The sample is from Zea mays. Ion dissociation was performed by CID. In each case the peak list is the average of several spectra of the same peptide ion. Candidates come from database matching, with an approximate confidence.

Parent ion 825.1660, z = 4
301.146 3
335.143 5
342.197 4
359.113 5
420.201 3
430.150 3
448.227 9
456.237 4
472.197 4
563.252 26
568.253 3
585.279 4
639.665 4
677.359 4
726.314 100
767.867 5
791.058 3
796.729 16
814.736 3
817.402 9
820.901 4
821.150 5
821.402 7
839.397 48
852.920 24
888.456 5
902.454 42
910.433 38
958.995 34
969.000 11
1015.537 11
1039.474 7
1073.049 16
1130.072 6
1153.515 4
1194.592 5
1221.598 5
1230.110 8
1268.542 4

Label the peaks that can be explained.
y2 +C(+57.02)R (335.143), y3 +I (448.227), y4 +D (563.252), y5 +Y (726.314), y6 +I (839.397), y6^2+ (420.201), y7 +A (910.433), y8 +E (1039.474), y9 +N (1153.515), y10 +D (1268.542), b3 +NSV (301.146), b14^2+ (767.867), b15^2+ +V (817.402), b16^2+ +A (852.920), b17^2+ +V (902.454), b18^2+ +L (958.995), b18^3+ (639.665), b19^2+ +L (1015.537), b19^3+ (677.359), b20^2+ +D (1073.049), b21^2+ +N (1130.072), b22^2+ +E (1194.592), b22^3+ (796.729), b23^2+ +A (1230.110), y9-H2O^2+ (568.253), b6-NH3 (585.279), b23-NH3^2+ (1221.598), precursor-NH3^4+ (820.901), int(LLD) (342.197), int(DNE) (359.113), int(DNEA) (430.150), int(LLDN) (456.237), int(LDNE) (472.197), precursor-NH3^4+ isotope (821.150), precursor-NH3^4+ 2nd isotope (821.402)

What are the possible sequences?
#1 NSVLSTHSLLEHTDVAVLLDNEAIYDIC(+57.02)R (confidence 99%)

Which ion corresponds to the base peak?
What appears at m/z 726.314 is y5, namely the last 5 residues (YDICR), charge 1+.

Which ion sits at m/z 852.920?
The peak at m/z 852.920 is assigned to b16^2+, which represents the first 16 residues (NSVLSTHSLLEHTDVA), charge 2+.

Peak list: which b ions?
b3, b14, b15, b16, b17, b18, b19, b20, b21, b22 and b23.

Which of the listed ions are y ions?
y2, y3, y4, y5, y6, y7, y8, y9 and y10.